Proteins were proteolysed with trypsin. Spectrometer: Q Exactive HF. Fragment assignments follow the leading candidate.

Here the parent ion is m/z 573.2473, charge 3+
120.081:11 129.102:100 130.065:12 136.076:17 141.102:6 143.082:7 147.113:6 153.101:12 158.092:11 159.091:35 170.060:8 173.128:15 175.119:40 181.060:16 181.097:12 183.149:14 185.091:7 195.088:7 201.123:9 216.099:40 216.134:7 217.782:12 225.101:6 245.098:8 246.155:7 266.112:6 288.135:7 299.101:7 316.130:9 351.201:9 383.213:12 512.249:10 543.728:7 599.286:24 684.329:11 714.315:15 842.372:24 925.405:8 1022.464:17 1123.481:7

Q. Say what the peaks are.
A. 175.12 y1 +R, 246.16 y2 +A, 383.21 y3 +H, 512.25 y4 +E, 599.29 y5 +S, 714.32 y6 +D, 842.37 y7 +Q, 543.73 y9^2+ +PM[Oxidation], 216.10 b2 +SQ, 158.09 y1-NH3, 925.41 y8-CH4SO, 1022.46 y9-CH4SO, 159.09 W immonium

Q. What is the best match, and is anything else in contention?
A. SQWETPM[Oxidation]QDSEHAR
Match confidence: confident

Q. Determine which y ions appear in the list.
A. y1, y2, y3, y4, y5, y6, y7 and y9.